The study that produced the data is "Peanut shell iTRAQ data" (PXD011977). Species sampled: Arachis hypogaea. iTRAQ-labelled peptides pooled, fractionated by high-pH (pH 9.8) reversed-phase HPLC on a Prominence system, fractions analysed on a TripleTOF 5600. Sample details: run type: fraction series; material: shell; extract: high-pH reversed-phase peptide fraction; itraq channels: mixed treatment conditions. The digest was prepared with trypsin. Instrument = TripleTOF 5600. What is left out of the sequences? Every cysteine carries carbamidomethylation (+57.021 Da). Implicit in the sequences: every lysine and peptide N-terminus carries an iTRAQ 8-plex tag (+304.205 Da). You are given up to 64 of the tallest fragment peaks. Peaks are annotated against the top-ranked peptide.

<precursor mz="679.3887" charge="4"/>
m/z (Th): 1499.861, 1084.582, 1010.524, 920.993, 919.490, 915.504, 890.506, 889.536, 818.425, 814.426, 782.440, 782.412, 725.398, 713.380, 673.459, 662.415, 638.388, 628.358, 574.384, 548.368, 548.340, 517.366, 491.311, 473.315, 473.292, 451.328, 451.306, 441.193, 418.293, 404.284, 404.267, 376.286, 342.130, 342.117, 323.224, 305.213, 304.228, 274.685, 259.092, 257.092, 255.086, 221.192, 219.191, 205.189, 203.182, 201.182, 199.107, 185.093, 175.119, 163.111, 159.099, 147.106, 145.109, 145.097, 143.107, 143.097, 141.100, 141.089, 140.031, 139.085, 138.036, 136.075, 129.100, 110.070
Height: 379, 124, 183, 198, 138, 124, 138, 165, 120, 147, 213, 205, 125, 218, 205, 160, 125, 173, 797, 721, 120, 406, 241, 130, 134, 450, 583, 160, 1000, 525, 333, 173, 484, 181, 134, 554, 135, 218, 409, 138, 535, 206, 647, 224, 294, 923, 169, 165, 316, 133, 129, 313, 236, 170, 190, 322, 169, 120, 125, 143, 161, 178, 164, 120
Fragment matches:
ion	m/z
y2	548.368
y2++	274.685
y3	662.415
b1	404.284
b2	491.311
b3	638.388
b5	782.440
b9	1499.861
b12++	920.993
a1	376.286
whole tag	305.213
Putative peptide: VSFSGIDGKPEDVLNPK
Certainty: 99%
PTMs: only the fixed ones; Chemical formula: C101[13C]21H200N29[15N]3O36; Theoretical neutral mass: 2713.5419 Da; Share of listed intensity explained: 20%; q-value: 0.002; From protein: tRNA-binding domain-containing protein (Ahy_A10g048788, A0A445B5W2); Location: 342-358; Measured neutral mass: 2713.526 Da